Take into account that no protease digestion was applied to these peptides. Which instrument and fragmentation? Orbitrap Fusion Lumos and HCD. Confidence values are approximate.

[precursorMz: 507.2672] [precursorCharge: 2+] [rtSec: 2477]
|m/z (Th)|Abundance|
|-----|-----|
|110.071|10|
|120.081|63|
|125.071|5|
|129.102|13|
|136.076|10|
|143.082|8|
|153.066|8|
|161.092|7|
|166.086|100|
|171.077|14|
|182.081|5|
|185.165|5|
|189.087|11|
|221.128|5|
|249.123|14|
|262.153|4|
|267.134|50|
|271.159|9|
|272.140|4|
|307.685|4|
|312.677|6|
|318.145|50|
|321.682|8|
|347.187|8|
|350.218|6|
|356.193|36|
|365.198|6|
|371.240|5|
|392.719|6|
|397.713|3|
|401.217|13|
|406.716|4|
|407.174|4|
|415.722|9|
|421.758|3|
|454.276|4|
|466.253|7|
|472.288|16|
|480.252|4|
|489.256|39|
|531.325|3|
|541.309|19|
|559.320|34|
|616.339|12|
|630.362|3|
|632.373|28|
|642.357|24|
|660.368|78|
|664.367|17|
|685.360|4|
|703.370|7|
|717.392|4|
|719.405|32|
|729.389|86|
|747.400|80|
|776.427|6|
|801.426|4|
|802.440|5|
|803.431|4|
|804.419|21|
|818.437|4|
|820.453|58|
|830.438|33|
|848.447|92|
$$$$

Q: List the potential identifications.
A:
- RLTTSTSTF, 99%

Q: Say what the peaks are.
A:
166.086  y_1
267.134  y_2
371.240  b_3
472.288  b_4
559.320  b_5
660.368  b_6
747.400  b_7
848.447  b_8
249.123  y_2-H2O
454.276  b_4-H2O
541.309  b_5-H2O
271.159  b_5-H2O(2+)
642.357  b_6-H2O
321.682  b_6-H2O(2+)
729.389  b_7-H2O
365.198  b_7-H2O(2+)
830.438  b_8-H2O
415.722  b_8-H2O(2+)
531.325  a_5
632.373  a_6
719.405  a_7
820.453  a_8
161.092  TS-CO internal
171.077  TS-H2O internal
189.087  TS internal
120.081  imm F